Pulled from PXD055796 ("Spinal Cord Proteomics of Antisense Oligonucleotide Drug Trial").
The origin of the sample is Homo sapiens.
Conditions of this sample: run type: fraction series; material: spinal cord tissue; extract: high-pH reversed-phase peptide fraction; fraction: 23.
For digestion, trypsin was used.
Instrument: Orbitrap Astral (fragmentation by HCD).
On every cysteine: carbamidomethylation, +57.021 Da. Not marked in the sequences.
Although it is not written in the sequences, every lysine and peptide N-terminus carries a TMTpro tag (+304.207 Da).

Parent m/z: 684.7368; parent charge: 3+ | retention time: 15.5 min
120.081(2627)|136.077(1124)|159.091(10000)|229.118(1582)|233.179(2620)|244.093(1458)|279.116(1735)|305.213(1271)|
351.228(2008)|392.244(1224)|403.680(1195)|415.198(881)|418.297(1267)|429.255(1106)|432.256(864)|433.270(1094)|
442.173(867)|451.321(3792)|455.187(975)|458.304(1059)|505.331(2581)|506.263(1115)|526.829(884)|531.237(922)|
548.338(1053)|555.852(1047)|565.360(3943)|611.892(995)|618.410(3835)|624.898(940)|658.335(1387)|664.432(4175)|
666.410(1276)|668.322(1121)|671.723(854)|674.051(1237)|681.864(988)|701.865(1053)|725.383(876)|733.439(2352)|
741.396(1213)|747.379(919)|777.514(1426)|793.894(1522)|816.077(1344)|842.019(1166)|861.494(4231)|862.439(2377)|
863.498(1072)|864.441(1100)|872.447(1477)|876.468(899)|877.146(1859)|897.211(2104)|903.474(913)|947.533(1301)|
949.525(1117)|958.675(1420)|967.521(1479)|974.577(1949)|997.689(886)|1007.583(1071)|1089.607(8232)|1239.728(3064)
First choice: SILDQLDWIVNK (99%)
Calculated monoisotopic mass: 2051.1912 Da; Matched intensity: 47%; Precursor neutral mass: 2051.189 Da
Fragment matches: 159.091: imm W, 229.118: internal-LD, 244.093: internal-DQ, 305.213: cleaved tag, 392.244: b1, 415.198: internal-LDW, 451.321: y1, 505.331: b2, 548.338: y2-NH3, 565.360: y2, 618.410: b3, 664.432: y3, 733.439: b4, 777.514: y4, 861.494: b5, 974.577: b6, 1089.607: b7